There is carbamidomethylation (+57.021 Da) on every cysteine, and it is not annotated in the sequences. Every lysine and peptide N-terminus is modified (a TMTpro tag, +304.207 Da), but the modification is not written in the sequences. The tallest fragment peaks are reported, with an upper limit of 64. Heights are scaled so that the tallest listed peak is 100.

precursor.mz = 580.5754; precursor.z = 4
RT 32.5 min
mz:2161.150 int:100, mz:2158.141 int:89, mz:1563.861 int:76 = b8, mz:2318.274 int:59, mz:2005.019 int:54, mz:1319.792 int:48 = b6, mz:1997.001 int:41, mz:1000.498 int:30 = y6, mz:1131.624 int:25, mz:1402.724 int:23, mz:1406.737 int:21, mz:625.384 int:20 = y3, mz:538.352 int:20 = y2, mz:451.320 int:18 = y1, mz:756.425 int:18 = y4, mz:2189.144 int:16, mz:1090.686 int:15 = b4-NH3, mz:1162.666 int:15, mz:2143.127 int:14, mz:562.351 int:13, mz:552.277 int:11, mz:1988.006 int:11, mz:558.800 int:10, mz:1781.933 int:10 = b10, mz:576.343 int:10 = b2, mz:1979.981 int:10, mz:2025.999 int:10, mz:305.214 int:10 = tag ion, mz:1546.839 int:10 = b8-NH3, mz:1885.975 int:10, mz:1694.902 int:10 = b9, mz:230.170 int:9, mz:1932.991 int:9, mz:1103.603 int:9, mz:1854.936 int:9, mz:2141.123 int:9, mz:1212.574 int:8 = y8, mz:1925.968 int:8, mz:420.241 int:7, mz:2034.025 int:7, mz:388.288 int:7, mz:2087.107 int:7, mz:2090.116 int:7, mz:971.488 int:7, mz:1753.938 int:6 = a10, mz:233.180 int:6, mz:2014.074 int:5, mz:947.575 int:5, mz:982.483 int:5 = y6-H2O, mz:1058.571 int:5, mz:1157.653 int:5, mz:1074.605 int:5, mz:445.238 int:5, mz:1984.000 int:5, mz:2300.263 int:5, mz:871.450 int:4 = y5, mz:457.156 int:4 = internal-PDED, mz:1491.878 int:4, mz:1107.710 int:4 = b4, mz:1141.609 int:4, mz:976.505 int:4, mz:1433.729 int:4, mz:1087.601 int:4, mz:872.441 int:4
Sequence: RDVKPDEDMSSK - secure, 99%
Mods: only the fixed ones
Calculated mass: 2318.2722 Da
Explained intensity: 32%
Bond coverage: 8 of 11
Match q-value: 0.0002

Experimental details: This one is from Rattus norvegicus. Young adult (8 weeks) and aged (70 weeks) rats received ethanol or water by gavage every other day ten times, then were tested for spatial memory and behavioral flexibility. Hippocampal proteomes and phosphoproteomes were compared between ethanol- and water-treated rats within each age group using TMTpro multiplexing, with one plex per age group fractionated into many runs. Experimental condition: material: hippocampus; time: aged (70 weeks old at start); tmt mix: ethanol gavage and water gavage rats; fraction: 23. Proteins were cut into peptides with trypsin. Analysis was carried out on Q Exactive HF.